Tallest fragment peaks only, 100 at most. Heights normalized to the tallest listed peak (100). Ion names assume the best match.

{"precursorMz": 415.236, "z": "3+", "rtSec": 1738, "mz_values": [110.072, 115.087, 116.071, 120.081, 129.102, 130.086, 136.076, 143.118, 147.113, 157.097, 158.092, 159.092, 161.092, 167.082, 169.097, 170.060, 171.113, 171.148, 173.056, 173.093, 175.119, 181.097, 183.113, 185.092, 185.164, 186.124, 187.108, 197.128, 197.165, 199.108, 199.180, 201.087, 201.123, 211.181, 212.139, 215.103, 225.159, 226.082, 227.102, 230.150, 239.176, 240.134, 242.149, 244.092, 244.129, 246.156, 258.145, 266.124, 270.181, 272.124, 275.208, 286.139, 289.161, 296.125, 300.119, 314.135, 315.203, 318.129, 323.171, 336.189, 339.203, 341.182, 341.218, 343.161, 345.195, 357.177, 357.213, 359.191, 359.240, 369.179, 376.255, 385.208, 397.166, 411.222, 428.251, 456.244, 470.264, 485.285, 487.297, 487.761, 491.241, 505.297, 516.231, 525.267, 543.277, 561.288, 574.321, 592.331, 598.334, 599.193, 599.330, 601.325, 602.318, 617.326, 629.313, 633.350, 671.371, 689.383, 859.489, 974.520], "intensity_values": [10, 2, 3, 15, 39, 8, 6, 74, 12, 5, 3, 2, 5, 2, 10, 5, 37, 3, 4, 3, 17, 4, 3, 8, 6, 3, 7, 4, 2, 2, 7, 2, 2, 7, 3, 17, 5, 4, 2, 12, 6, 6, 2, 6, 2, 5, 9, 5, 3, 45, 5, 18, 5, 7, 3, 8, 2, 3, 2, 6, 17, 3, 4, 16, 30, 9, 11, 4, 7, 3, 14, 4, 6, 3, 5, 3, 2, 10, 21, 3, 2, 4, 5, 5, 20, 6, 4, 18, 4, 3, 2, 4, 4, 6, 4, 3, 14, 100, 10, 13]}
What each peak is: y1 +K = 147.113 | y2 +K = 275.208 | y3 +T = 376.255 | y4 +E = 505.297 | y5 +S = 592.331 | y6 +P = 689.383 | y6^2 = 345.195 | y8 +GL = 859.489 | y9 +D = 974.520 | y9^2 = 487.761 | b2 +VA = 171.113 | b3 +V = 270.181 | b4 +D = 385.208 | y1-H2O = 129.102 | y1-NH3 = 130.086 | y5-H2O = 574.321 | y6-H2O = 671.371 | y6-H2O^2 = 336.189 | a2 = 143.118 | a4 = 357.213 | int. VDG = 272.124 | int. AVD = 286.139 | int. PSE-H2O = 296.125 | int. SET-H2O = 300.119 | int. PSE = 314.135 | int. SET = 318.129 | int. ETK-H2O = 341.182 | int. AVDG = 343.161 | int. ETK = 359.191 | int. PSETK = 543.277
Suggested sequence: VAVDGLPSETKK - 99%
Modified residues: none
Matched intensity: 59%
Bond coverage: 9 of 11
Measured neutral mass: 1242.686 Da
Residues the ladder does not order: V1-A2, G5-L6

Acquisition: Sample source (organism): Homo sapiens. Fragmentation was carried out by HCD.